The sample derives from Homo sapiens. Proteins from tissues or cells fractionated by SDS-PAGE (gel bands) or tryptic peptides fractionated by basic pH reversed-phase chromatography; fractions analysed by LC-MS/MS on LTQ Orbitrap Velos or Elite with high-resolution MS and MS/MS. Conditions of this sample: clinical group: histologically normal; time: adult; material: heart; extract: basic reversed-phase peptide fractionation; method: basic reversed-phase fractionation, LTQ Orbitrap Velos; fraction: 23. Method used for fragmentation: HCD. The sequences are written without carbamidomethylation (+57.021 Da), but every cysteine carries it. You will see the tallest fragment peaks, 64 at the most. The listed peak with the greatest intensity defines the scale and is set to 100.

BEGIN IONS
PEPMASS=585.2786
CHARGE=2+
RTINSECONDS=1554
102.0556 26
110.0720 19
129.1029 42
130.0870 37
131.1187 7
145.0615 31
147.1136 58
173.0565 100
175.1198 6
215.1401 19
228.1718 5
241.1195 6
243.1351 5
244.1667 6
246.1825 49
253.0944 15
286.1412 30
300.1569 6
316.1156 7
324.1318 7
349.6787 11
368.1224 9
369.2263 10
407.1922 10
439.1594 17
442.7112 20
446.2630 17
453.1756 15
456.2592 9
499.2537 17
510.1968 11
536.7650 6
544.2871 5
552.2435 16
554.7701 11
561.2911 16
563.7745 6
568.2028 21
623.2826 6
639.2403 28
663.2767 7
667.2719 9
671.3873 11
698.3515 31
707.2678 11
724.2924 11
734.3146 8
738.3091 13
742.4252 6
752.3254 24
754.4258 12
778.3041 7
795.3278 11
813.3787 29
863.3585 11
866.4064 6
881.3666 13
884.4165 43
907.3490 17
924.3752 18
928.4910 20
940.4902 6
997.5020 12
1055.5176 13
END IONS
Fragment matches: 147.1136 [y1+], 246.1825 [y2+], 446.2630 [y4+], 561.2911 [y5+], 698.3515 [y6+], 349.6787 [y6++], 813.3787 [y7+], 407.1922 [y7++], 884.4165 [y8+], 442.7112 [y8++], 997.5020 [y9+], 499.2537 [y9++], 173.0565 [b1+], 286.1412 [b2+], 724.2924 [b6+], 795.3278 [b7+], 924.3752 [b8+], 129.1029 [y1-H2O+], 130.0870 [y1-NH3+], 228.1718 [y2-H2O+], 866.4064 [y8-H2O+], 145.0615 [a1+], 253.0944 [internal DH], 300.1569 [internal LAD], 316.1156 [internal DAE], 324.1318 [internal ADH], 368.1224 [internal DHD], 439.1594 [internal ADHD], 453.1756 [internal HDAE], 102.0556 [imm. E], 110.0720 [imm. H]
Peptide call: (carb)-ELADHDAEVK [99%]
Chemical formula: C48H76N14O20 | Calculated mass: 1168.5360 Da | Intensity explained: 66% | Bonds covered: 9 of 9 | Protein match: Myosin-binding protein C, cardiac-type (MYBPC3, Q14896) | Organism: Homo sapiens